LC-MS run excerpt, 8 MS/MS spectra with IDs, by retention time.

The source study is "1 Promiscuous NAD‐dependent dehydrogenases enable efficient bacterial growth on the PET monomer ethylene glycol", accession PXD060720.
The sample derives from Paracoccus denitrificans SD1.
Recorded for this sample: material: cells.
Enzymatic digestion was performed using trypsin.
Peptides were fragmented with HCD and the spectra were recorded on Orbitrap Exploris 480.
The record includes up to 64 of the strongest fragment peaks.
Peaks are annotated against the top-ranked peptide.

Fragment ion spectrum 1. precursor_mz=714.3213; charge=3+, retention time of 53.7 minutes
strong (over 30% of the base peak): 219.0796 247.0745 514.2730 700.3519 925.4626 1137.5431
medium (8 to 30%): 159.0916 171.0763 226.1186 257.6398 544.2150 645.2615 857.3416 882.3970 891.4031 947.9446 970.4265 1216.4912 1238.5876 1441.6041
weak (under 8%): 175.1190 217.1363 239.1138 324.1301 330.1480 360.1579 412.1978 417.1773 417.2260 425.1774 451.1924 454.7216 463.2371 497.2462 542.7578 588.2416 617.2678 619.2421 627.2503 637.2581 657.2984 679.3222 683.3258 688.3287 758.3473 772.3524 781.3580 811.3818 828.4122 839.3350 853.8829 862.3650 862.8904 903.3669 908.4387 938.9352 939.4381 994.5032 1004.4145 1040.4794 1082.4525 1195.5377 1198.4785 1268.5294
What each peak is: 175.1190 [y(1) +R], 514.2730 [y(5)], 257.6398 [y(5)(2+)], 700.3519 [y(6) +W], 828.4122 [y(7) +Q], 925.4626 [y(8) +P], 463.2371 [y(8)(2+)], 1137.5431 [y(10) +PD], 1238.5876 [y(11) +T], 688.3287 [y(12)(2+) +H], 781.3580 [y(14)(2+) +GE], 862.8904 [y(15)(2+) +Y], 891.4031 [y(16)(2+) +G], 947.9446 [y(17)(2+) +I], 247.0745 [b(2) +DM], 360.1579 [b(3) +I], 417.1773 [b(4) +G], 637.2581 [b(6) +YG], 903.3669 [b(8) +EH], 1004.4145 [b(9) +T], 1216.4912 [b(11) +PD], 1441.6041 [b(13) +PQ], 497.2462 [y(5)-17], 683.3258 [y(6)-17], 811.3818 [y(7)-17], 908.4387 [y(8)-17], 454.7216 [y(8)-17(2+)], 679.3222 [y(12)-18(2+)], 772.3524 [y(14)-18(2+)], 882.3970 [y(16)-18(2+)], 938.9352 [y(17)-18(2+)], 939.4381 [y(17)-17(2+)], 1198.4785 [b(11)-18], 219.0796 [a(2)], 226.1186 [internal-PQ], 239.1138 [internal-HT], 324.1301 [internal-GEH], 412.1978 [internal-PQW], 425.1774 [internal-GEHT], 451.1924 [internal-HTPD], 159.0916 [immonium W]
Peptide matches:
1. DMIGYGEHTPDPQWPGNAR	confident
Explained intensity: 80%

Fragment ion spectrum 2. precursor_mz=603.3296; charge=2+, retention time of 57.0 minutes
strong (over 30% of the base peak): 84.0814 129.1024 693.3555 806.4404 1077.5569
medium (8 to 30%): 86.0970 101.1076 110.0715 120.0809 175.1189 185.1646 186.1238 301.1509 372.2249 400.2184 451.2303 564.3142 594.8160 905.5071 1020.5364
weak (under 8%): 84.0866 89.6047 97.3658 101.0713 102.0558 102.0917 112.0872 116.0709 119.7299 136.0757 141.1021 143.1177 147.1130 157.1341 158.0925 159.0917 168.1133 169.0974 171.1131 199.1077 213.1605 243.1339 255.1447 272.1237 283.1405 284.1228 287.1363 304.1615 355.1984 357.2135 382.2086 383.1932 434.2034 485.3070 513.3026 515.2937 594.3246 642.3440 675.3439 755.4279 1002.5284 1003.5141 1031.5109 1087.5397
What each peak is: 175.1189 [y(1) +R], 304.1615 [y(2) +E], 451.2303 [y(3) +F], 564.3142 [y(4) +I], 693.3555 [y(5) +E], 806.4404 [y(6) +I], 905.5071 [y(7) +V], 1020.5364 [y(8) +D], 1077.5569 [y(9) +G], 186.1238 [b(2) +KG], 301.1509 [b(3) +D], 400.2184 [b(4) +V], 513.3026 [b(5) +I], 642.3440 [b(6) +E], 755.4279 [b(7) +I], 158.0925 [y(1)-17], 287.1363 [y(2)-17], 434.2034 [y(3)-17], 675.3439 [y(5)-18], 1002.5284 [y(8)-18], 1003.5141 [y(8)-17], 168.1133 [b(2)-18], 169.0974 [b(2)-17], 283.1405 [b(3)-18], 284.1228 [b(3)-17], 382.2086 [b(4)-18], 383.1932 [b(4)-17], 101.1076 [a(1)], 372.2249 [a(4)], 485.3070 [a(5)], 594.3246 [parent-18(2+)], 594.8160 [parent-17(2+)], 185.1646 [internal-VI-28], 213.1605 [internal-VI], 243.1339 [internal-IE], 272.1237 [internal-GDV], 84.0814 [immonium K-17], 86.0970 [immonium L/I], 102.0558 [immonium E], 112.0872 [immonium R-17], 120.0809 [immonium F]
Peptide matches:
1. KGDVIEIFER	confident
Explained intensity: 80%

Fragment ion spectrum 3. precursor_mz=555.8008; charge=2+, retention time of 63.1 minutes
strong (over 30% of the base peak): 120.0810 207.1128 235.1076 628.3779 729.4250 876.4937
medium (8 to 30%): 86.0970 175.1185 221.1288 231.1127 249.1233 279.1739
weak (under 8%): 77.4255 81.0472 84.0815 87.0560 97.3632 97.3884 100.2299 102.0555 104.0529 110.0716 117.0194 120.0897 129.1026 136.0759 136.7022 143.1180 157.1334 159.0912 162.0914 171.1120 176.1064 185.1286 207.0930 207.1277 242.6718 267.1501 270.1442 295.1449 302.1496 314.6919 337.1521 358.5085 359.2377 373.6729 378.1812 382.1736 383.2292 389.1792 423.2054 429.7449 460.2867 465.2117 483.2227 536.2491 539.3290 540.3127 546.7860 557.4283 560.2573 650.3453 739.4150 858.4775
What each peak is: 175.1185 [y(1) +R], 359.2377 [y(3) +AL], 460.2867 [y(4) +T], 279.1739 [y(5)(2+) +P], 628.3779 [y(6) +A], 314.6919 [y(6)(2+)], 729.4250 [y(7) +T], 876.4937 [y(8) +F], 235.1076 [b(2) +SF], 382.1736 [b(3) +F], 483.2227 [b(4) +T], 539.3290 [y(5)-18], 540.3127 [y(5)-17], 858.4775 [y(8)-18], 429.7449 [y(8)-18(2+)], 465.2117 [b(4)-18], 536.2491 [b(5)-18], 207.1128 [a(2)], 157.1334 [internal-AL-28], 185.1286 [internal-AL], 221.1288 [internal-FT-28], 231.1127 [internal-FT-18], 249.1233 [internal-FT], 267.1501 [internal-FF-28], 270.1442 [internal-TAP], 295.1449 [internal-FF], 383.2292 [internal-PTAL], 86.0970 [immonium L/I], 120.0810 [immonium F]
Peptide matches:
1. SFFTAPTALR	fairly confident
2. SFFTAPTAIR	doubtful
Explained intensity: 86%

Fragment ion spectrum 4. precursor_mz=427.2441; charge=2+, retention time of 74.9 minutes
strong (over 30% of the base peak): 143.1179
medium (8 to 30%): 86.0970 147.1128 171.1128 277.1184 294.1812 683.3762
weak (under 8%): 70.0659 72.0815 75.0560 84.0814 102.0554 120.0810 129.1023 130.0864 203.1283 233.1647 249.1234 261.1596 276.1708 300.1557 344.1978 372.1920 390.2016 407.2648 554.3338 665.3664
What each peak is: 147.1128 [y(1) +K], 294.1812 [y(2) +F], 407.2648 [y(3) +L], 554.3338 [y(4) +F], 683.3762 [y(5) +E], 171.1128 [b(2) +GI], 300.1557 [b(3) +E], 129.1023 [y(1)-18], 130.0864 [y(1)-17], 276.1708 [y(2)-18], 665.3664 [y(5)-18], 143.1179 [a(2)], 233.1647 [internal-FL-28], 249.1234 [internal-EF-28], 261.1596 [internal-FL], 277.1184 [internal-EF], 372.1920 [internal-IEF-18], 390.2016 [internal-IEF], 84.0814 [immonium K-17], 86.0970 [immonium L/I], 102.0554 [immonium E], 120.0810 [immonium F]
Peptide matches:
1. GIEFLFK	confident
Explained intensity: 95%

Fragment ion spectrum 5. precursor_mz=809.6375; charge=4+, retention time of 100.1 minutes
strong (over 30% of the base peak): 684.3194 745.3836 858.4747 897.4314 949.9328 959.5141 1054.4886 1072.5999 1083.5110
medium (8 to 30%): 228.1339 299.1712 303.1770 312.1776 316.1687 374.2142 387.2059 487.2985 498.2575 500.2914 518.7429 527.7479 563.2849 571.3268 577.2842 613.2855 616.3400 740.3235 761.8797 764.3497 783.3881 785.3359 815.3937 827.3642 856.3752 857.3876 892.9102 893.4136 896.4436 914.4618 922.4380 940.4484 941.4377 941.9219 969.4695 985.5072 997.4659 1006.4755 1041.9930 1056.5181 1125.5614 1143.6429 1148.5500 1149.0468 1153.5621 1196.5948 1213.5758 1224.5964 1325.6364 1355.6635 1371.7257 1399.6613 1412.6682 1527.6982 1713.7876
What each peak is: 312.1776 [y(2) +HR], 498.2575 [y(3) +W], 613.2855 [y(4) +D], 684.3194 [y(5) +A], 783.3881 [y(6) +V], 897.4314 [y(7) +N], 1083.5110 [y(8) +W], 1196.5948 [y(9) +L], 1325.6364 [y(10) +E], 1412.6682 [y(11) +S], 1527.6982 [y(12) +D], 764.3497 [y(12)(2+)], 1713.7876 [y(13) +W], 857.3876 [y(13)(2+)], 892.9102 [y(14)(2+) +A], 949.9328 [y(15)(2+) +N], 1006.4755 [y(16)(2+) +L], 1041.9930 [y(17)(2+) +A], 1148.5500 [y(20)(2+) +GGV], 740.3235 [b(8)], 827.3642 [b(9) +S], 940.4484 [b(10) +L], 997.4659 [b(11) +G], 1054.4886 [b(12) +G], 527.7479 [b(12)(2+)], 1153.5621 [b(13) +V], 577.2842 [b(13)(2+)], 1224.5964 [b(14) +A], 761.8797 [b(17)(2+) +LNA], 922.4380 [b(10)-18], 518.7429 [b(12)-18(2+)], 969.4695 [a(11)], 1125.5614 [a(13)], 228.1339 [internal-LN], 299.1712 [internal-ALN], 893.4136 [y(14)(2+) isotope], 1149.0468 [y(20)(2+) isotope]
Peptide matches:
1. GTTSAHANSLGGVALNAWDSELWNVADWHR	confident
Explained intensity: 57%
Probable co-eluting peptide: ALMALADEVAAGGNALTIEEIAQR (3+), giving 303.1770 [y(2)], 316.1687 [b(3)], 374.2142 [y(3)], 387.2059 [b(4)], 487.2985 [y(4)], 500.2914 [b(5)], 571.3268 [b(6)], 616.3400 [y(5)], 745.3836 [y(6)], 815.3937 [b(8)], 914.4618 [b(9)], 959.5141 [y(8)], 985.5072 [b(10)], 1072.5999 [y(9)], 1143.6429 [y(10)], 1355.6635 [b(15)], 1371.7257 [y(13)]

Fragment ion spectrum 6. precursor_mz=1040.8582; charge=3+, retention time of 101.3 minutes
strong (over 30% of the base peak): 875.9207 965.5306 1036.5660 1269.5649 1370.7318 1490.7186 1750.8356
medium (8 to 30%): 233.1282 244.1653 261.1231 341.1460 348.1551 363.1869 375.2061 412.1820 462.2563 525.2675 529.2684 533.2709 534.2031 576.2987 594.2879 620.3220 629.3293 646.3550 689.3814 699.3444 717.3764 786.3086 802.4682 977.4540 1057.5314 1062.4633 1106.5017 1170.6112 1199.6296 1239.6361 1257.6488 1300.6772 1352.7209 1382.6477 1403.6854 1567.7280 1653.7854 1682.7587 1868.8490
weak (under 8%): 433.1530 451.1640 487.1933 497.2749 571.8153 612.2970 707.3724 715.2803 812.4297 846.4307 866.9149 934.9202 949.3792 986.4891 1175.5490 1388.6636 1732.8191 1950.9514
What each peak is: 363.1869 [y(3) +SEK], 462.2563 [y(4) +V], 576.2987 [y(5) +N], 689.3814 [y(6) +L], 802.4682 [y(7) +L], 965.5306 [y(8) +Y], 1036.5660 [y(9) +A], 1199.6296 [y(10) +Y], 1300.6772 [y(11) +T], 1403.6854 [y(12) +C], 1490.7186 [y(13) +S], 1653.7854 [y(14) +Y], 1750.8356 [y(15) +P], 875.9207 [y(15)(2+)], 1950.9514 [y(17) +SI], 646.3550 [b(5)], 986.4891 [b(8) +PDQ], 1057.5314 [b(9) +A], 529.2684 [b(9)(2+)], 1170.6112 [b(10) +I], 1257.6488 [b(11) +S], 629.3293 [b(11)(2+)], 1370.7318 [b(12) +I], 1732.8191 [y(15)-18], 866.9149 [y(15)-18(2+)], 1239.6361 [b(11)-18], 620.3220 [b(11)-18(2+)], 1352.7209 [b(12)-18], 233.1282 [internal-PY-28], 261.1231 [internal-PY], 341.1460 [internal-PDQ], 348.1551 [internal-PYS], 412.1820 [internal-PDQA], 451.1640 [internal-PYSC], 525.2675 [internal-PDQAI], 533.2709 [internal-KEQF], 612.2970 [internal-PDQAIS], 715.2803 [internal-PYSCTY]
Peptide matches:
1. LKEQFPDQAISIPYSCTYAYLLNVSEK	fairly confident

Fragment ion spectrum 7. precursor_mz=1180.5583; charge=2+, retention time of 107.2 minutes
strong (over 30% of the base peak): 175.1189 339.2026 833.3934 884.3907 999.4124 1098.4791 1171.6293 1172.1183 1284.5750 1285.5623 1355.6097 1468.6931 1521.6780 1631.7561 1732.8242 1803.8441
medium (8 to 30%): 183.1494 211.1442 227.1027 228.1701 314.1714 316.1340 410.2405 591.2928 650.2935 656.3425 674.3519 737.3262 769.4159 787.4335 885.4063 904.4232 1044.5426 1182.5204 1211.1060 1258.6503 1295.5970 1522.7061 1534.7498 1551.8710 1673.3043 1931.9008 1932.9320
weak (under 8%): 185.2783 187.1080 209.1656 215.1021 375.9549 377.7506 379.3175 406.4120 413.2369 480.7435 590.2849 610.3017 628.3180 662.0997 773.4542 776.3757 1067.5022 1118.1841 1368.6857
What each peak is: 175.1189 [y(1) +R], 650.2935 [y(6)], 737.3262 [y(7) +S], 884.3907 [y(8) +F], 999.4124 [y(9) +D], 1098.4791 [y(10) +V], 1284.5750 [y(11) +W], 1355.6097 [y(12) +A], 1468.6931 [y(13) +L], 1631.7561 [y(14) +Y], 1732.8242 [y(15) +T], 1803.8441 [y(16) +A], 1931.9008 [y(17) +Q], 316.1340 [b(3) +SMP], 628.3180 [b(6) +LQA], 610.3017 [b(6)-18], 183.1494 [internal-PL-28], 187.1080 [internal-VD-28], 211.1442 [internal-PL], 215.1021 [internal-VD], 339.2026 [internal-PLQ], 410.2405 [internal-PLQA], 674.3519 [internal-PLQATY]
Peptide matches:
1. SMPLQATYLAWVDFSGTGMER	confident
Explained intensity: 56%

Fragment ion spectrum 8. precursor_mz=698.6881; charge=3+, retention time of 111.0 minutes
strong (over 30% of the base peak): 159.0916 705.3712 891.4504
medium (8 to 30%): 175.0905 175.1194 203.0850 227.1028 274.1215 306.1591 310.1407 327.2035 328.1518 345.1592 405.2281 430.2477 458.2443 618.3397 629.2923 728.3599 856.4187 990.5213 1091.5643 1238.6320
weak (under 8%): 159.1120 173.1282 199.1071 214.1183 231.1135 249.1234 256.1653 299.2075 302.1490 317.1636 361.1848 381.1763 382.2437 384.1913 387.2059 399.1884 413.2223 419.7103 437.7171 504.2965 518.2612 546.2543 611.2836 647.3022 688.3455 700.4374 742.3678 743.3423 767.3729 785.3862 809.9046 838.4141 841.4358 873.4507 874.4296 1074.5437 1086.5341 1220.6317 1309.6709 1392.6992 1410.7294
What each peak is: 175.1194 [y(1) +R], 306.1591 [y(2) +M], 405.2281 [y(3) +V], 504.2965 [y(4) +V], 618.3397 [y(5) +N], 705.3712 [y(6) +S], 891.4504 [y(7) +W], 990.5213 [y(8) +V], 1091.5643 [y(9) +T], 1238.6320 [y(10) +F], 1309.6709 [y(11) +A], 1410.7294 [y(12) +T], 203.0850 [b(2) +MA], 274.1215 [b(3) +A], 345.1592 [b(4) +A], 458.2443 [b(5) +L], 785.3862 [b(8) +PET], 856.4187 [b(9) +A], 688.3455 [y(6)-17], 874.4296 [y(7)-17], 437.7171 [y(7)-17(2+)], 1074.5437 [y(9)-17], 1220.6317 [y(10)-18], 1392.6992 [y(12)-18], 809.9046 [y(14)-18(2+)], 767.3729 [b(8)-18], 838.4141 [b(9)-18], 1086.5341 [b(11)-18], 175.0905 [a(2)], 317.1636 [a(4)], 430.2477 [a(5)], 199.1071 [internal-PE-28], 214.1183 [internal-NV], 227.1028 [internal-PE], 231.1135 [internal-FT-18], 249.1234 [internal-FT], 256.1653 [internal-AAL], 310.1407 [internal-PET-18], 327.2035 [internal-AAAL], 328.1518 [internal-PET], 387.2059 [internal-TVW], 399.1884 [internal-PETA], 546.2543 [internal-PETAF], 647.3022 [internal-PETAFT], 159.0916 [immonium W]
Peptide matches:
1. MAAALPETAFTVWSNVVMR	confident
Explained intensity: 88%